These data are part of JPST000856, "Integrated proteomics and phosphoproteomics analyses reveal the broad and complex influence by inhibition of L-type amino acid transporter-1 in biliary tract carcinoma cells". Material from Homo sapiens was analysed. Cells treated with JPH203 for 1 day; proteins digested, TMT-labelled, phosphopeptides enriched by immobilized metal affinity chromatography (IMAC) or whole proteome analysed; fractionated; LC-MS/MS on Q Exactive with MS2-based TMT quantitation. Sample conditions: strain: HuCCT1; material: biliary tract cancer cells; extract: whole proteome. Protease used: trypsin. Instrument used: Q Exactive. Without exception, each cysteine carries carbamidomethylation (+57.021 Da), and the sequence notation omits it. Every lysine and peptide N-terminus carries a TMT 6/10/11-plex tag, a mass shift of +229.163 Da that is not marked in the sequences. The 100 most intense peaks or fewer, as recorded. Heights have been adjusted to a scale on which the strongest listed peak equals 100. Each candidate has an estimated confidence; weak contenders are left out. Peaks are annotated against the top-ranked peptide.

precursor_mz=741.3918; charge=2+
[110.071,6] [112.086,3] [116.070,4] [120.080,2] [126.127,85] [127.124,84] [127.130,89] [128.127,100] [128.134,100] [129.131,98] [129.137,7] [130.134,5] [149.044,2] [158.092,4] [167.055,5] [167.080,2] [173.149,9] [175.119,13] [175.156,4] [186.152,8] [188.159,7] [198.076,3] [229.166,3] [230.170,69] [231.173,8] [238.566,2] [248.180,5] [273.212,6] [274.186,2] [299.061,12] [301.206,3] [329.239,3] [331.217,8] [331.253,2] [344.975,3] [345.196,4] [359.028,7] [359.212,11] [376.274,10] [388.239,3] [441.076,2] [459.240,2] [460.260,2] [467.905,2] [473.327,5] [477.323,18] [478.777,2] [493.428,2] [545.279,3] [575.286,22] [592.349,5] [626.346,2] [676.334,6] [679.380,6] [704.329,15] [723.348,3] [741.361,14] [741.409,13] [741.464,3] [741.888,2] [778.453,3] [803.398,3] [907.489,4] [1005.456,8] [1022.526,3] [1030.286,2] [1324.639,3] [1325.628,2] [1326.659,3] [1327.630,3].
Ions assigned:
tag reporter 128.134
tag reporter 128.127
tag reporter 129.131
tag reporter 127.130
tag reporter 126.127
tag reporter 127.124
tag ion 230.170
b3 575.286
y2 477.323
b4 704.329
b1 359.212
y1 376.274
a1 331.217
tag ion iso1 231.173
b7 1005.456
tag reporter 129.137
y4 679.380
a4 676.334
tag reporter 130.134
y3 592.349
y6 907.489
b5 803.398
y5 778.453
y7 1022.526
b2 460.260
Peptide: ETDEVSN(deam)TK
Certainty: secure
Other contenders: none
Modified residues: deamidation on N7
Bond coverage: 8 of 8
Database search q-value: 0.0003
Taxon: Homo sapiens
Residues the ladder does not order: none